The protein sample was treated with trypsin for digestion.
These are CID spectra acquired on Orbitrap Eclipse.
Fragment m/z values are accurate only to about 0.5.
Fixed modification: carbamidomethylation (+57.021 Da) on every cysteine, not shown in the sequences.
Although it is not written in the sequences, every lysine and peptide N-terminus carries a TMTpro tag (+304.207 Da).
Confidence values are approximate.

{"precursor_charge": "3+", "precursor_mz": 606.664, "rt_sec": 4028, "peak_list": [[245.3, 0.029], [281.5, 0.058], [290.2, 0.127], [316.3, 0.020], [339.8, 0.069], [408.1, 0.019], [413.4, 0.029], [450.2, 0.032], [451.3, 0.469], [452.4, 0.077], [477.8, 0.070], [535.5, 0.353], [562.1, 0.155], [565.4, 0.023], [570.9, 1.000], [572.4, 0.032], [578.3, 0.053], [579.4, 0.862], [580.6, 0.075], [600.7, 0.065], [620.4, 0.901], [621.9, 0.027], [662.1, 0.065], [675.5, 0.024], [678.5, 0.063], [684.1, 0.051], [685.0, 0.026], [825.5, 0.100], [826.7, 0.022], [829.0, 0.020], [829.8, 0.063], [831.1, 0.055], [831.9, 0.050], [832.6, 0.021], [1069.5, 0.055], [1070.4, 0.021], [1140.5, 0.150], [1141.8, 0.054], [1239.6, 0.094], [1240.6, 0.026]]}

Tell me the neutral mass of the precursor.
1816.970 Da; that is (m/z − 1.00728) times 3.

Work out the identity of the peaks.
451.3	y1+
579.4	y2+
290.2	y2++
678.5	y3+
339.8	y3++
825.5	b4+
477.8	b5++
1069.5	b6+
535.5	b6++
1140.5	b7+
570.9	b7++
1239.6	b8+
620.4	b8++
562.1	b7-H2O++
675.5	b9-H2O++
600.7	precursor-H2O+++
452.4	y1+ 13C
580.6	y2+ 13C
826.7	b4+ 13C
1070.4	b6+ 13C
1240.6	b8+ 13C

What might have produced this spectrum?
{"DELYEDAVQK": "99%"}

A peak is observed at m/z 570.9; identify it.
Ion b7++ is the peak at m/z 570.9: the first 7 residues (DELYEDA), charge 2+.

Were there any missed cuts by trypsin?
There are none.

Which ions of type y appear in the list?
y1, y2 and y3.